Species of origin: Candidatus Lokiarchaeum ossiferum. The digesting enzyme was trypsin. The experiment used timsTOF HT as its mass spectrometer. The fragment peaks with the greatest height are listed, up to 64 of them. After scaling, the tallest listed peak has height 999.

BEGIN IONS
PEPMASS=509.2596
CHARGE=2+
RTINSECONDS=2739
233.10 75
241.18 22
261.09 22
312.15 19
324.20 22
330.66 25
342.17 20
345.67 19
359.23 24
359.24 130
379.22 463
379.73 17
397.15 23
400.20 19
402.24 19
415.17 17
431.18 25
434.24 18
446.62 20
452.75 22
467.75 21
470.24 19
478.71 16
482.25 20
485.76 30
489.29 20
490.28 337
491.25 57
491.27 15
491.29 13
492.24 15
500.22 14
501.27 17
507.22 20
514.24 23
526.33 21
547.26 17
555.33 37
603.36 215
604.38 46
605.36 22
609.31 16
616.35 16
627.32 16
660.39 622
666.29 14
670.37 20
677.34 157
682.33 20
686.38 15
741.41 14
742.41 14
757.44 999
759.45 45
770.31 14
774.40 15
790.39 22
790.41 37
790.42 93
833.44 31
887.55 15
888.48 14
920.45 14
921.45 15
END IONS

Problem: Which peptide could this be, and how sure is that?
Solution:
#1 EMPGLMALR, 99%

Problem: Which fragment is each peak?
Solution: {"233.10": "a2", "261.09": "b2", "359.24": "y3", "379.22": "y7++", "397.15": "b4-H2O", "415.17": "b4", "470.24": "internal-PGLMA", "490.28": "y4", "603.36": "y5", "660.39": "y6", "757.44": "y7", "888.48": "y8"}

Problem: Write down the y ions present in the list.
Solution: y3, y4, y5, y6, y7 and y8.

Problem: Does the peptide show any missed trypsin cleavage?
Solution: None present.

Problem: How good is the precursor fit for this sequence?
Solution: By calculation the m/z is 509.2646, which means an error of -9.9 ppm.

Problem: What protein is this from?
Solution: Adenosylhomocysteinase (ahcY, A0ABY6HV84), residues 40 to 48.